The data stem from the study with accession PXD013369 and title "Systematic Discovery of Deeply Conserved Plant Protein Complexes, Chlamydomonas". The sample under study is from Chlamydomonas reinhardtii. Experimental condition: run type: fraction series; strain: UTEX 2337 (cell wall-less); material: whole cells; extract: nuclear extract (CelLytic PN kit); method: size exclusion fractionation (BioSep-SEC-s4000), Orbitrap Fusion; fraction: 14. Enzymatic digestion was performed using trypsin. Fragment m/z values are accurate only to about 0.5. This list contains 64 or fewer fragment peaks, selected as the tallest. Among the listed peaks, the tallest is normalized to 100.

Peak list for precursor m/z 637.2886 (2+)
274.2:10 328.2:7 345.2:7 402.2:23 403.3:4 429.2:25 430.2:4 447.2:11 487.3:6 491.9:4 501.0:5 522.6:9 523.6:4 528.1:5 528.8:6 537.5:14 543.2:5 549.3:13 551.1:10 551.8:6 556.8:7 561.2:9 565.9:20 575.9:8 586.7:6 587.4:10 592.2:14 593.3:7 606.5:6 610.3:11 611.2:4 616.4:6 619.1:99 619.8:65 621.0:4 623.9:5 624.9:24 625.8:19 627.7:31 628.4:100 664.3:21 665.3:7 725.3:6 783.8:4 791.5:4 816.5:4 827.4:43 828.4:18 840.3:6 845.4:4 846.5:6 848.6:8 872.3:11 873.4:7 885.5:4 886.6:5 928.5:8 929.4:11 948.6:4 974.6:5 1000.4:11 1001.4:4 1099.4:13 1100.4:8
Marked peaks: y2 (274.2), y3 (345.2), y4 (402.2), y5 (549.3), y6 (664.3), y7 (827.4), y8 (928.5), y10^2+ (565.9), b4 (447.2), b5 (610.3), b6 (725.3), b7 (872.3), b8 (929.4), b9 (1000.4), b10 (1099.4), b4-18 (429.2), b5-18 (592.2), p-18^2+ (628.4), y4 13C (403.3), b5 13C (611.2), y6 13C (665.3), y7 13C (828.4), b7 13C (873.4), b9 13C (1001.4), b10 13C (1100.4)
Leading candidate: (+42.01)-TDSTYDFGAVR (firm)
Precursor error: +0.3 ppm
Intensity explained: 48%
Cleavages seen: 9 of 10
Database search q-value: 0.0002